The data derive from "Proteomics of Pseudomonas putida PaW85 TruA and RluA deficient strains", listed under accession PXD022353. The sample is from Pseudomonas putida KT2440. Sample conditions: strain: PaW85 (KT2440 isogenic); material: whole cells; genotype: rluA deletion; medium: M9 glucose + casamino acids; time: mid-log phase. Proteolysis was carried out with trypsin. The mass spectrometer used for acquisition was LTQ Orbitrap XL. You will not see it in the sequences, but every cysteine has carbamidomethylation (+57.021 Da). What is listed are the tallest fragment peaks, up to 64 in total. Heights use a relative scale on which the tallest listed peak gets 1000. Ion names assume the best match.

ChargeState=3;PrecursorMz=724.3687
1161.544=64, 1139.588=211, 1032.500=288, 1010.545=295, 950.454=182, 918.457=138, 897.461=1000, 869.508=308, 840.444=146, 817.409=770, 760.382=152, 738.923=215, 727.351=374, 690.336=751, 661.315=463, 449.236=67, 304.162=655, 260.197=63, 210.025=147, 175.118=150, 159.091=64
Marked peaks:
175.118,y1 +R
304.162,y2 +E
661.315,y5 +ELD
760.382,y6 +V
817.409,y7 +G
918.457,y8 +T
1032.500,y9 +N
1161.544,y10 +E
727.351,b6
840.444,b7 +L
897.461,b8 +G
449.236,b8(2+)
1010.545,b9 +L
1139.588,b10 +E
950.454,y17-H2O(2+)
Top hit: RPMLDNLGLENTGVELDER
Confidence in the match: high
Close rivals: none
Modified residues: none; Elemental formula: C90H151N27O33S; Backbone bonds with an ion: 11 of 18; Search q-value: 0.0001; From protein: Glutathione reductase (gor, Q88GA5); Protein positions: 263-281; Protein's organism: Pseudomonas putida; Observed mass: 2170.084 Da; Order not shown by the fragments: R1-N6, E15-D17